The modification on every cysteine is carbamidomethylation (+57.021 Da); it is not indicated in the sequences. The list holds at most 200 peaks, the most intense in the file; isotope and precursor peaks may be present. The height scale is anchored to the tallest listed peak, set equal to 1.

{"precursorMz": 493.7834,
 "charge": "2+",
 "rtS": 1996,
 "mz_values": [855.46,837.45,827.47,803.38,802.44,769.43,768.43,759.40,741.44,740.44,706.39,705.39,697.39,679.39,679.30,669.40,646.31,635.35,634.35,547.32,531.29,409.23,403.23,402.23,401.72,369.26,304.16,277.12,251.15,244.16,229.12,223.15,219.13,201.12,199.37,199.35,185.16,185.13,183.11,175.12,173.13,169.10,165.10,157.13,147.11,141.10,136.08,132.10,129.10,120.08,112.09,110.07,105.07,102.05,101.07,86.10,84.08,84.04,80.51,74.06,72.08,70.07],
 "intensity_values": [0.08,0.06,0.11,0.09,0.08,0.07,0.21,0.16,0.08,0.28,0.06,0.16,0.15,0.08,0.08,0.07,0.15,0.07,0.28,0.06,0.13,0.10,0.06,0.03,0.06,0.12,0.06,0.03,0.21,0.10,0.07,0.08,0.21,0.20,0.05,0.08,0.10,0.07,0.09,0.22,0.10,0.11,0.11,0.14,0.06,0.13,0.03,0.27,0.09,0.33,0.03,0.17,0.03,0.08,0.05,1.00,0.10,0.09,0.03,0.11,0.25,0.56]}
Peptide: LAPASALSTR (firm, 99%)
PTMs: none; Chemical formula: C42H75N13O14; Theoretical neutral mass: 985.5556 Da; Share of listed intensity explained: 36%; Backbone bonds with an ion: 5 of 9; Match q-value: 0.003; Protein match: N-acylglucosamine 2-epimerase (RENBP, Q2KIS1); Protein positions: 401-410; Residues the ladder does not order: L1-A2, A6-T9
Peak assignments: 70.07 imm. P; 74.06 imm. T; 86.10 imm. L/I; 112.09 imm. R-NH3; 157.13 a2; 175.12 y1; 185.13 b2; 401.72 y8^2; 402.23 y8^2 isotope; 547.32 y5; 634.35 y6; 635.35 y6 isotope; 705.39 y7; 706.39 y7 isotope; 802.44 y8; 855.46 y9-H2O

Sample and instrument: The sample was sourced from Bos taurus. Sample details: strain: TBL20 (BL20 infected with Theileria annulata Hissar); material: extracellular vesicles from culture supernatant; treatment: Theileria annulata infection; time: 12 hours conditioning; medium: RPMI with 20% EV-depleted fetal calf serum; extract: ultracentrifugation EV pellet, tryptic digest. Proteolytic enzyme: trypsin. The spectra were recorded on Q Exactive.